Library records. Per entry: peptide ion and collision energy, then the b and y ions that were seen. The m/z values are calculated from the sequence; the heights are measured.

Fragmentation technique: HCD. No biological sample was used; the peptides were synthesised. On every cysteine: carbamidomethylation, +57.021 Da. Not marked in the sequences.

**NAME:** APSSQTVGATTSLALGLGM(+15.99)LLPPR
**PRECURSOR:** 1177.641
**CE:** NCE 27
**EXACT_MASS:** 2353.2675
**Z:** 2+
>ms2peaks
369.224 9999 <y3>
471.220 1100 <b5>
482.309 1000 <y4>
572.267 900 <b6>
595.393 400 <y5>
671.336 2400 <b7>
728.357 700 <b8>
742.428 400 <y6>
900.442 500 <b10>
912.534 800 <y8>
969.555 2600 <y9>
1001.490 500 <b11>
1082.639 1200 <y10>
1142.122 600 <y23^2>
1153.676 2199 <y11>
1201.606 600 <b13>
1266.760 900 <y12>
1353.792 1000 <y13>
1385.727 1100 <b15>
1454.840 1800 <y14>
1555.888 2900 <y15>
1626.925 1300 <y16>
1683.946 5400 <y17>
1783.015 1600 <y18>
1884.062 500 <y19>
1986.058 2400 <b21>

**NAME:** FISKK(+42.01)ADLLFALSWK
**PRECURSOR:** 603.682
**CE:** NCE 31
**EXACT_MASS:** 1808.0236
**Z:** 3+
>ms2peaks
147.113 700 <y1>
261.160 2199 <b2>
333.192 1200 <y2>
416.732 900 <b7^2>
420.224 3501 <y3>
533.308 3300 <y4>
604.345 4899 <y5>
751.414 9999 <y6>
774.943 3000 <y13^2>
832.456 3798 <b7>
864.498 2500 <y7>
945.540 4799 <b8>
1092.609 800 <y9>
1333.751 700 <y11>

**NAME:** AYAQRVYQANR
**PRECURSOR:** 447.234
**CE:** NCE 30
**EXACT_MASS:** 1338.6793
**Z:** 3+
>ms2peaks
175.119 300 <y1>
235.108 700 <b2>
360.199 300 <y3>
453.749 300 <y7^2>
488.258 400 <y4>
517.778 1400 <y8^2>
553.297 9999 <y9^2>
634.828 1899 <y10^2>
651.321 400 <y5>
689.373 200 <b6>
750.389 200 <y6>

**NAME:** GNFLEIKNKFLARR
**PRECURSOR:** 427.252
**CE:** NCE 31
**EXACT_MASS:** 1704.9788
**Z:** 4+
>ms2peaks
172.072 3051 <b2>
175.119 2373 <y1>
258.174 170 <y4^2>
302.187 170 <y7^3>
319.140 508 <b3>
331.708 1186 <y5^2>
344.886 1017 <y8^3>
382.580 3051 <y9^3>
395.756 1356 <y6^2>
402.257 508 <y3>
425.595 2541 <y10^3>
452.777 5424 <y7^2>
463.289 7118 <y11^3>
512.312 4406 <y12^3>
515.341 508 <y4>
516.825 6948 <y8^2>
573.367 6269 <y9^2>
637.888 9999 <y10^2>
662.410 170 <y5>
694.430 1864 <y11^2>

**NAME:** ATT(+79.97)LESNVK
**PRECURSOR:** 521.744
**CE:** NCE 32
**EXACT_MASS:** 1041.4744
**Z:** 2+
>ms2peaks
147.113 1800 <y1>
173.092 2700 <b2>
246.181 600 <y2>
345.195 1600 <y6^2>
354.106 1200 <b3>
360.224 500 <y3>
447.256 3701 <y4>
486.226 300 <y8^2>
576.299 9999 <y5>
596.233 100 <b5>
689.383 6098 <y6>
870.397 700 <y7>
971.445 100 <y8>